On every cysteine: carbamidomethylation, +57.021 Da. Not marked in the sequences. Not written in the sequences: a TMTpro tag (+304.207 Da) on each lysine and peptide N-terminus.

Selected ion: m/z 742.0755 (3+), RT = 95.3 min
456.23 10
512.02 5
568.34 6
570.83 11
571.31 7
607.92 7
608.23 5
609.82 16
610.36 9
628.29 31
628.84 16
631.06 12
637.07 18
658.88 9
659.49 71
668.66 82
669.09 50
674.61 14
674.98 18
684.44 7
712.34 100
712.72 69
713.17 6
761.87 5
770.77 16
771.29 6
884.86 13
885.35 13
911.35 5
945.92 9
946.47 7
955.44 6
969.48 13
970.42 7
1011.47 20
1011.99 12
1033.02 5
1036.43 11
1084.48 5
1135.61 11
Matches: {"RPDPDALADPSTPLASLLA": "90%"}
PTMs: only the fixed ones
Elemental formula: C92[13C]7H163N23[15N]2O32
Theoretical neutral mass: 2223.2072 Da
Intensity explained: 20%
Bond coverage: 6 of 18
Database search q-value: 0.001
From protein: Ferredoxin reductase (KY5_2526c, A0A291Q7Y9)
Position in protein: 402-420
Protein's organism: Streptomyces formicae
Measured neutral mass: 2223.205 Da
Labelled peaks: 628.29 b9(2+), 1011.47 b17(2+), 770.77 b12(2+), 969.48 y10, 885.35 b5, 570.83 b8(2+), 456.23 y5-18, 945.92 b16-18(2+), 970.42 y10 13C, 684.44 y7, 761.87 b12-18(2+), 1084.48 y11, 911.35 b15(2+)

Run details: Sample organism: Streptomyces formicae. Sample details: material: whole-cell biomass; medium: SFM agar; time: 5 days growth. The sample was digested using trypsin. Mass spectrometer: Orbitrap Eclipse. Fragmentation method: CID. Fragment m/z values are accurate only to about 0.5.